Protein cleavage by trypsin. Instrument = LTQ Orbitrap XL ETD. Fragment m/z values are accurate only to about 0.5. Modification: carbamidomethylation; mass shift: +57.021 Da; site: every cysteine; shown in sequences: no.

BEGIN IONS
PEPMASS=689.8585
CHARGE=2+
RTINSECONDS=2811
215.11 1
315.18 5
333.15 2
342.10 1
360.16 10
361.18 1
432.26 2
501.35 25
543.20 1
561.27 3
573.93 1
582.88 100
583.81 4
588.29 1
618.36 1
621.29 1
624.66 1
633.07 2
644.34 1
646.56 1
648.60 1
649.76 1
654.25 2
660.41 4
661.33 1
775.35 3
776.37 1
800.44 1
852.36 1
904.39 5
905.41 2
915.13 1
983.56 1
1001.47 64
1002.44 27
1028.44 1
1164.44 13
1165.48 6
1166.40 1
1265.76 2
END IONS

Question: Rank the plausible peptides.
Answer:
1. ITYPEDVEVSVK (99%)

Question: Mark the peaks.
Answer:
582.88,y10²⁺
1001.47,y9
1002.44,y9+i
501.35,y9²⁺
1164.44,y10
360.16,b3-H2O
1165.48,y10+i
904.39,y8
315.18,y3-H2O
660.41,y6
561.27,y5
775.35,y7
333.15,y3
905.41,y8+i
432.26,y4
776.37,y7+i
661.33,y6+i
361.18,b3-H2O+i

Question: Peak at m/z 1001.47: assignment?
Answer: Ion: y9. m/z: 1001.47. Corresponds to the last 9 residues (PEDVEVSVK), charge 1+.

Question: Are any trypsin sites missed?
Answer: No missed sites.